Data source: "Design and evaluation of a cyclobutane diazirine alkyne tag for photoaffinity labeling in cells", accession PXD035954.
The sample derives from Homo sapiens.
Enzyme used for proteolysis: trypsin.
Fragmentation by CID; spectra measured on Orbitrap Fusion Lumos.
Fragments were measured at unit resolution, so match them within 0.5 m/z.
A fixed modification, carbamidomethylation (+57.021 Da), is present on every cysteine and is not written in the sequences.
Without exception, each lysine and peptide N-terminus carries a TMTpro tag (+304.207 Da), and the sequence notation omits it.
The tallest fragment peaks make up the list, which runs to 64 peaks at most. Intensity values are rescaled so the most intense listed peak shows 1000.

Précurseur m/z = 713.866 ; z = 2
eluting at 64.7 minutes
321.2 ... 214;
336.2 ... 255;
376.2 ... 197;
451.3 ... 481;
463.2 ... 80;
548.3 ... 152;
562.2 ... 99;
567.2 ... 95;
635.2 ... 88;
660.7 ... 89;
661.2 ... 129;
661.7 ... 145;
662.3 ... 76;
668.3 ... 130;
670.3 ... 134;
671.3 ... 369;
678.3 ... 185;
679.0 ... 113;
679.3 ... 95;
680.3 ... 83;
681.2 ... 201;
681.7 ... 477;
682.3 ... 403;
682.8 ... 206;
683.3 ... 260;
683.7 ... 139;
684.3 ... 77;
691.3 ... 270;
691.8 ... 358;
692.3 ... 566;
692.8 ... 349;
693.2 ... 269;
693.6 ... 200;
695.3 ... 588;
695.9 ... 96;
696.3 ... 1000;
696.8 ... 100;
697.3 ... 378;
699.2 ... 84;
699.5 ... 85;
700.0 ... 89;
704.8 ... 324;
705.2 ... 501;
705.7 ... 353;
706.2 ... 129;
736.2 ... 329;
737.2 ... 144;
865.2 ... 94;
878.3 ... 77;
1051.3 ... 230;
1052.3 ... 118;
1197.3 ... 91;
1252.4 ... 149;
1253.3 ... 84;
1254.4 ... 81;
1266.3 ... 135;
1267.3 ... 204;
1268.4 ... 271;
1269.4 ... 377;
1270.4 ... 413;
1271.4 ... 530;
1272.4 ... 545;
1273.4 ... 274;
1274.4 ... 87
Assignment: ASVEGGGFNER (fairly high)
Calculated monoisotopic mass: 1425.7173 Da
Cleavages seen: 6 of 10
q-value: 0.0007
Protein match: Phospholipid-transporting ATPase ABCA3 (ABCA3, Q99758)
Position in protein: 1012-1022
Protein's organism: Homo sapiens
Precursor neutral mass: 1425.717 Da
Peaks accounted for: 376.2 b1, 463.2 b2, 562.2 b3, 661.2 y6-H2O, 679.0 y6, 691.3 b4, 704.8 prec-H2O++, 705.7 prec-NH3++, 736.2 y7, 737.2 y7 13C, 865.2 y8, 1051.3 y10, 1052.3 y10 13C, 1252.4 b10, 1253.3 b10 13C